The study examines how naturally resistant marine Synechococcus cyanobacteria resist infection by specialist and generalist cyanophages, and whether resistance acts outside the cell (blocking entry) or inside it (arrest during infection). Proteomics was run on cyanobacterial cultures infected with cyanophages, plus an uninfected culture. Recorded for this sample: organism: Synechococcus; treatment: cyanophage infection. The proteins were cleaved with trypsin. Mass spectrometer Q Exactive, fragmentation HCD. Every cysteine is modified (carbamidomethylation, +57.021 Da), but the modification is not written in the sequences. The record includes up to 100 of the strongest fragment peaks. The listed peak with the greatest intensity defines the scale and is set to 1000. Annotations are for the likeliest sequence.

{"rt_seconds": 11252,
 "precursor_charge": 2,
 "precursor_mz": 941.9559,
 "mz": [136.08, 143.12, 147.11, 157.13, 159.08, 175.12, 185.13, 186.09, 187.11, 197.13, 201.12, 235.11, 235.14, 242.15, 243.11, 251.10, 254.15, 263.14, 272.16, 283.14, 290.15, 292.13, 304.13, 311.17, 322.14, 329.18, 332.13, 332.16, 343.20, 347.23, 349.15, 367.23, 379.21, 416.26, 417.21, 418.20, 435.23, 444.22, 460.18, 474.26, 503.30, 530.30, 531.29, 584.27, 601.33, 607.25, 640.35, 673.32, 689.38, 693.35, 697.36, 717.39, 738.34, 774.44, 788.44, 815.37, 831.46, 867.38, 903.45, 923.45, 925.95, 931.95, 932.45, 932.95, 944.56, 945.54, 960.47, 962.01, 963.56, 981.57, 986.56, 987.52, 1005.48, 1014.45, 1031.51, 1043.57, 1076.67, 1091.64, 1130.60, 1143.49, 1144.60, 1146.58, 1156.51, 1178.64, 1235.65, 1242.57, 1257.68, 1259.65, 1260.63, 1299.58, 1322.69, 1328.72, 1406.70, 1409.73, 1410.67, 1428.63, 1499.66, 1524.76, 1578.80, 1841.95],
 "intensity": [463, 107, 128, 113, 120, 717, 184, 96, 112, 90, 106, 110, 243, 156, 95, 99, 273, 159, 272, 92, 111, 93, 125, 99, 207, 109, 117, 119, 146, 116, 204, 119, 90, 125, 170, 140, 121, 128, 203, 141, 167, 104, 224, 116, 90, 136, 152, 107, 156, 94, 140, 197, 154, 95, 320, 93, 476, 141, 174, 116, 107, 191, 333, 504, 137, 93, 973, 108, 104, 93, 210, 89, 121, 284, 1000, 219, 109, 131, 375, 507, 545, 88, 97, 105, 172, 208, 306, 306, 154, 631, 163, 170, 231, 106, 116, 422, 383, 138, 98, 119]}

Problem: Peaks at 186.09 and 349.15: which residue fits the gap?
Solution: The two peaks differ by 163.06; this matches tyrosine (Y), residue mass 163.06.

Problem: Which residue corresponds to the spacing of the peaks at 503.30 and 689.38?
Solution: Observed 186.08, residue mass 186.08, matched to tryptophan (W).

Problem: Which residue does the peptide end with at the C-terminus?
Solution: R, arginine.

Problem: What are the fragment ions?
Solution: 136.08 [immonium Y]; 175.12 [y1]; 186.09 [b2]; 242.15 [internal GLA]; 329.18 [internal SGLA]; 332.13 [b3-NH3]; 349.15 [b3]; 416.26 [y4]; 460.18 [b4-NH3]; 503.30 [y5]; 607.25 [b5-NH3]; 689.38 [y6]; 932.95 [precursor-H2O 2+]; 986.56 [y9]; 1043.57 [y10]; 1130.60 [y11]; 1259.65 [y12]; 1406.70 [y13]

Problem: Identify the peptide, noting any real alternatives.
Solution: QGYQFESGPSLWSGLAR
Confidence: 0.99
Not ruled out: none